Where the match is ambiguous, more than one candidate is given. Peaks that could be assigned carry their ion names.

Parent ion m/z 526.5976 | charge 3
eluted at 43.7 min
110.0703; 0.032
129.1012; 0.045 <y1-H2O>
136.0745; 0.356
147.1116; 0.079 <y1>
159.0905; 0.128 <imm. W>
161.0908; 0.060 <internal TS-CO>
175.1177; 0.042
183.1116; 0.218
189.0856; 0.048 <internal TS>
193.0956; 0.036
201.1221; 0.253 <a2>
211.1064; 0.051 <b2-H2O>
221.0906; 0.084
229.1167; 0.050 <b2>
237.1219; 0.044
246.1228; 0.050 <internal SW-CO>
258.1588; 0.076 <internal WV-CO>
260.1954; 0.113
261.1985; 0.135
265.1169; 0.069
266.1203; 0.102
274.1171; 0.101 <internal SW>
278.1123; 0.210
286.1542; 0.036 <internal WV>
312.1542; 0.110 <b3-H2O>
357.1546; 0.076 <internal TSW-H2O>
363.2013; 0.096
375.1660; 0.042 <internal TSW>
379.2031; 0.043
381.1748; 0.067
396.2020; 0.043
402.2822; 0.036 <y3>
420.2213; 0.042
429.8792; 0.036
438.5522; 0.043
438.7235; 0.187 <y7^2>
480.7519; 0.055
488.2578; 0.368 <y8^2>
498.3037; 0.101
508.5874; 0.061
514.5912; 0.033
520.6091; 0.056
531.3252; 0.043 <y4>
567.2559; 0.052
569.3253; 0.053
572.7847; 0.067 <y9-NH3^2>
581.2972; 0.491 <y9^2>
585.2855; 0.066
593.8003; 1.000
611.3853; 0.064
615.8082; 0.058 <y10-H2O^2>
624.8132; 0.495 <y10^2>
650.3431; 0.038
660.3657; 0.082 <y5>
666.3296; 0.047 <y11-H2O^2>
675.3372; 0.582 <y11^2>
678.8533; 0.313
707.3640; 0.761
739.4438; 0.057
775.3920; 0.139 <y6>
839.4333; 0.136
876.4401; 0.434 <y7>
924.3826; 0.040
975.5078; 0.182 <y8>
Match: EVTSWVTDEEVRK
Probability correct: 99%
Competing matches: -
Theoretical neutral mass: 1576.7733 Da
Matched intensity: 48%
Bonds covered: 10 of 12
Order not fixed by the main ion series: E1-V2, V11-R12

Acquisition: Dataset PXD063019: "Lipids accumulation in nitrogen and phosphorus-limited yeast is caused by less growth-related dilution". The study covers Yarrowia lipolytica and Rhodotorula toruloides. Conditions of this sample: strain: IFO0880; material: cells; method: label-free data-dependent acquisition, Orbitrap Fusion Lumos. The proteins had been digested by trypsin. These are HCD spectra.